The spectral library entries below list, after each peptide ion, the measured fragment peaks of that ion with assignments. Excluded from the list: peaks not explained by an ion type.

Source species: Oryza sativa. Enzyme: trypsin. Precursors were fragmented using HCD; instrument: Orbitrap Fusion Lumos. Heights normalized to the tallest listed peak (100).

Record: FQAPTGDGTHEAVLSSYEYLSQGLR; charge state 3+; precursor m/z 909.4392
120.080	71	imm F
136.075	15	imm Y
175.118	12	y1
259.107	24	b2-NH3
276.134	100	b2
328.196	5	y3-NH3
345.224	11	y3
347.171	25	b3
473.278	7	y4
560.313	26	y5
673.404	16	y6
836.464	30	y7
937.407	15	b18-NH3(2+)
1128.561	18	y9
1190.575	20	y22(2+)
1215.602	30	y10
1226.083	17	y23(2+)
1302.635	45	y11
1397.679	11	y12-H2O
1415.716	35	y12
1514.791	17	y13
1585.812	20	y14
1714.871	13	y15
Confidence in the match: 99%